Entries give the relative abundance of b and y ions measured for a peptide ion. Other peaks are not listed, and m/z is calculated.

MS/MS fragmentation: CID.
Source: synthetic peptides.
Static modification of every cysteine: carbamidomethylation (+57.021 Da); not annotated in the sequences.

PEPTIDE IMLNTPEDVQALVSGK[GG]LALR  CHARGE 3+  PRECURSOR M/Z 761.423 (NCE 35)
855.481:100 y(15)^2
1019.568:53 y(18)^2
963.026:36 y(17)^2
906.005:32 y(16)^2
858.516:30 y(7)
771.484:17 y(6)
472.324:14 y(4)
245.132:13 b(2)
573.307:13 b(5)
957.584:13 y(8)
359.240:11 y(3)
288.203:9 y(2)
684.920:8 y(12)^2
714.462:8 y(5)
358.216:7 b(3)
742.433:7 y(13)^2
479.296:6 y(8)^2
914.429:6 b(8)
1085.089:5 y(19)^2
429.761:4 y(7)^2
535.838:4 y(9)^2
670.359:4 b(6)
806.954:4 y(14)^2
1070.668:4 y(9)
1212.593:4 b(11)
799.402:3 b(7)
998.033:3 b(18)^2
1013.497:3 b(9)
1054.575:3 b(19)^2
1141.705:3 y(10)
635.385:2 y(11)^2
962.514:2 b(17)^2
1269.764:2 y(11)
1325.677:2 b(12)
386.245:1 y(6)^2
1368.832:1 y(12)
1424.745:1 b(13)

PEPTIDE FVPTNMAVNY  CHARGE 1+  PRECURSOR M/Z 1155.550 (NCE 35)
909.413:100 y(8)
974.476:66 b(9)
860.433:35 b(8)
761.365:15 b(7)
711.313:9 y(6)
597.270:7 y(5)
690.328:4 b(6)
559.287:2 b(5)
812.361:2 y(7)
445.245:1 b(4)
466.230:1 y(4)

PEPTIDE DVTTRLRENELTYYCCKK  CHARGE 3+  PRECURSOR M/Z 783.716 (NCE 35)
1102.017:100 b(17)^2
1037.970:42 b(16)^2
957.954:39 b(15)^2
877.939:37 b(14)^2
796.407:23 b(13)^2
607.810:15 b(10)^2
966.975:15 y(14)^2
714.876:14 b(12)^2
754.331:13 y(11)^2
921.396:9 y(6)
664.352:8 b(11)^2
595.269:7 y(4)
758.332:7 y(5)
1022.443:7 y(7)
486.267:6 b(8)^2
971.527:6 b(8)
435.238:5 y(3)
842.484:5 b(7)
888.924:5 y(13)^2
1135.527:5 y(8)
421.746:4 b(7)^2
543.289:4 b(9)^2
573.299:4 b(5)
298.138:3 y(4)^2
632.789:3 y(9)^2
686.383:3 b(6)
275.208:2 y(2)
511.725:2 y(7)^2
568.267:2 y(8)^2
832.382:2 y(12)^2
1017.498:2 y(15)^2
1068.022:2 y(16)^2
1378.613:2 y(10)
1085.570:1 b(9)

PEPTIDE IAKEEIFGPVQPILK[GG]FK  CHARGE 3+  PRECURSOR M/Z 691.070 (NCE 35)
859.540:100 y(6)
430.274:24 y(6)^2
831.461:20 b(7)
606.835:19 b(11)^2
620.874:15 y(10)^2
649.403:15 y(4)
1084.604:13 b(10)
987.599:12 y(7)
592.364:11 y(9)^2
888.483:11 b(8)
889.514:10 b(15)^2
1212.662:10 b(11)
536.319:8 y(3)
542.805:8 b(10)^2
571.309:8 b(5)
879.993:7 y(14)^2
381.747:6 y(5)^2
684.393:6 b(6)
944.041:6 y(15)^2
762.487:5 y(5)
294.181:4 y(2)
325.205:4 y(4)^2
493.271:4 b(9)^2
655.361:4 b(12)^2
750.951:4 y(12)^2
963.048:4 b(16)^2
442.266:3 b(4)
494.303:3 y(7)^2
979.559:3 y(16)^2
313.223:2 b(3)
711.903:2 b(13)^2
768.445:2 b(14)^2
815.472:2 y(13)^2
1086.667:2 y(8)
444.745:1 b(8)^2

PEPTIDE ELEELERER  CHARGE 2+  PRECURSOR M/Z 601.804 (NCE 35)
537.283:100 y(8)^2
416.220:57 y(6)^2
1028.490:43 b(8)
460.263:35 y(3)
351.698:30 y(5)^2
304.162:16 y(2)
480.741:14 y(7)^2
175.119:12 y(1)
899.447:10 b(7)
243.134:9 b(2)
372.177:9 b(3)
702.389:9 y(5)
501.219:5 b(4)
589.305:5 y(4)
743.346:5 b(6)
614.303:3 b(5)
831.432:3 y(6)
960.474:3 y(7)

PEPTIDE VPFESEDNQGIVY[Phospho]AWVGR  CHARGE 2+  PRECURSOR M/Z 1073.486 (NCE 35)
831.355:100 y(6)
930.423:99 y(7)
1100.529:80 y(9)
1023.951:66 y(17)^2
1342.630:53 y(11)
588.325:42 y(5)
517.288:38 y(4)
804.341:38 b(7)
1216.548:33 b(11)
1315.616:29 b(12)
1457.657:27 y(12)
1046.443:26 b(9)
1673.732:24 y(14)
1043.507:23 y(8)
1558.646:16 b(13)
918.384:13 b(8)
1629.683:12 b(14)
331.209:10 y(3)
1914.831:10 b(16)
689.314:9 b(6)
473.239:8 b(4)
975.425:8 y(16)^2
1815.763:7 b(15)
1103.464:6 b(10)
1586.700:6 y(13)
901.891:5 y(15)^2
1949.843:5 y(16)
560.271:4 b(5)
671.819:4 y(11)^2
1228.587:3 y(10)
344.197:2 b(3)
793.854:2 y(13)^2
837.370:2 y(14)^2
1802.775:2 y(15)
1971.852:2 b(17)
614.797:1 y(10)^2

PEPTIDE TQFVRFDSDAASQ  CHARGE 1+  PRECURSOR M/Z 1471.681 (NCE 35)
1096.506:100 b(9)
894.447:53 b(7)
1325.612:8 b(12)
632.352:4 b(5)
1167.543:4 b(10)
981.479:3 b(8)
1238.580:3 b(11)
779.420:2 b(6)
1095.506:2 y(10)
1242.575:2 y(11)
996.438:1 y(9)

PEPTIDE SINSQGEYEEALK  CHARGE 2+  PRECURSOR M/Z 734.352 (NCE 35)
938.447:100 y(8)
634.294:88 y(11)^2
716.321:49 b(7)
752.383:25 y(6)
1153.537:25 y(10)
1267.580:19 y(11)
1066.505:18 y(9)
530.257:13 b(5)
589.319:11 y(5)
460.277:9 y(4)
881.425:9 y(7)
1321.591:9 b(12)
441.216:7 y(7)^2
533.756:7 y(9)^2
577.272:7 y(10)^2
1208.507:7 b(11)
315.166:6 b(3)
331.234:6 y(3)
402.198:6 b(4)
690.836:6 y(12)^2
587.278:5 b(6)
1008.427:4 b(9)
1137.469:4 b(10)
260.197:3 y(2)
376.695:3 y(6)^2
879.384:3 b(8)

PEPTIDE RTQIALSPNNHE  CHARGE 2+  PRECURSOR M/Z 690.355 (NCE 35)
770.452:100 b(7)
1095.591:76 b(10)
616.828:68 b(11)^2
610.258:62 y(5)
683.420:46 b(6)
570.336:24 b(5)
981.548:23 b(9)
499.299:18 b(4)
810.374:16 y(7)
881.411:16 y(8)
285.119:15 y(2)
697.290:12 y(6)
399.162:9 y(3)
1223.601:8 y(11)
612.304:7 y(11)^2
386.215:4 b(3)
867.505:4 b(8)
491.277:3 b(9)^2
513.205:3 y(4)
548.299:3 b(10)^2
994.495:3 y(9)
342.214:2 b(6)^2
385.730:2 b(7)^2
497.751:2 y(9)^2
349.149:1 y(6)^2
1122.554:1 y(10)

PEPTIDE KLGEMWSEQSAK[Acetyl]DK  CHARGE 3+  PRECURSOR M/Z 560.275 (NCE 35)
590.314:100 y(5)
718.373:62 y(6)
503.282:60 y(4)
545.255:58 b(9)^2
745.370:39 b(6)
481.226:36 b(8)^2
961.445:33 b(8)
432.245:29 y(3)
766.856:29 b(13)^2
467.727:24 y(8)^2
359.690:23 y(6)^2
709.343:22 b(12)^2
588.771:20 b(10)^2
832.402:20 b(7)
719.319:18 y(12)^2
428.250:16 b(4)
262.140:13 y(2)
373.189:13 b(6)^2
626.287:12 y(10)^2
847.416:12 y(7)
424.211:10 y(7)^2
934.448:9 y(8)
416.705:8 b(7)^2
1089.503:7 b(9)
295.661:6 y(5)^2
624.290:6 b(11)^2
775.861:5 y(13)^2
216.626:4 y(3)^2
242.186:4 b(2)
299.208:4 b(3)
252.145:2 y(4)^2
690.809:2 y(11)^2
559.291:1 b(5)
1120.527:1 y(9)

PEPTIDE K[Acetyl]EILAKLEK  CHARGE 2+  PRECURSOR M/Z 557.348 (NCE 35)
814.540:100 y(7)
701.456:66 y(6)
413.239:47 b(3)
300.155:40 b(2)
588.372:39 y(5)
967.582:33 b(8)
517.334:20 y(4)
389.239:17 y(3)
838.540:17 b(7)
943.582:13 y(8)
597.361:10 b(5)
526.324:9 b(4)
484.295:8 b(8)^2
276.155:7 y(2)
725.456:4 b(6)
407.773:3 y(7)^2
472.295:1 y(8)^2

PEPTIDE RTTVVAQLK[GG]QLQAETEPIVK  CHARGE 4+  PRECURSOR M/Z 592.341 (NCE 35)
749.417:100 y(12)^2
740.933:99 b(12)^2
557.341:61 b(5)
435.264:53 b(8)^2
620.362:52 b(10)^2
805.959:47 y(13)^2
628.378:46 b(6)
686.408:46 y(6)
676.904:45 b(11)^2
494.291:41 b(12)^3
756.436:41 b(7)
517.970:37 b(13)^3
556.333:36 b(9)^2
886.488:36 y(8)
560.985:31 b(14)^3
580.328:29 y(14)^3
564.319:28 y(10)^2
707.727:27 b(18)^3
507.777:25 y(9)^2
869.520:25 b(8)
314.692:24 b(6)^2
458.272:23 b(4)
815.451:22 y(7)
776.452:20 b(13)^2
378.722:19 b(7)^2
451.605:17 b(11)^3
456.318:17 y(4)
343.708:16 y(6)^2
585.361:15 y(5)
443.748:13 y(8)^2
840.973:13 b(14)^2
869.989:13 y(14)^2
956.018:9 b(16)^2
637.030:7 y(16)^3
408.229:6 y(7)^2
670.032:6 b(17)^3
905.507:6 y(15)^2
279.174:5 b(5)^2
371.224:5 b(9)^3
499.947:5 y(12)^3
1014.547:5 y(9)
359.204:4 b(3)
413.910:4 b(10)^3
537.642:4 y(13)^3
604.007:4 y(15)^3
703.735:4 y(18)^3
637.681:3 b(16)^3
891.497:3 b(15)^2
1061.087:3 b(18)^2
228.663:2 y(4)^2
258.156:2 b(2)
955.041:2 y(16)^2
1127.631:2 y(10)
246.181:1 y(2)
1004.576:1 y(17)^2
1055.099:1 y(18)^2
1239.717:1 b(10)
1255.689:1 y(11)

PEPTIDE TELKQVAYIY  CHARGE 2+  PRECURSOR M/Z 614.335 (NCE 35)
1046.588:100 b(9)
523.798:80 b(9)^2
933.504:68 b(8)
467.256:43 b(8)^2
295.165:18 y(2)
182.081:17 y(1)
770.441:11 b(7)
458.229:9 y(3)
385.724:1 b(7)^2
529.266:1 y(4)

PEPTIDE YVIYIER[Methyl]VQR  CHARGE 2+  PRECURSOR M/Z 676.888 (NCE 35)
1178.657:100 b(9)
572.363:80 y(4)
539.286:61 b(4)
545.822:61 y(8)^2
263.139:58 b(2)
652.370:46 b(5)
376.223:39 b(3)
525.803:35 b(8)^2
1050.598:33 b(8)
402.246:31 y(3)
595.356:28 y(9)^2
489.280:24 y(7)^2
303.178:22 y(2)
781.413:22 b(6)
589.832:20 b(9)^2
977.553:19 y(7)
1090.637:18 y(8)
476.269:16 b(7)^2
951.530:12 b(7)
814.489:11 y(6)
351.206:9 y(5)^2
701.405:8 y(5)
407.748:5 y(6)^2
1189.705:1 y(9)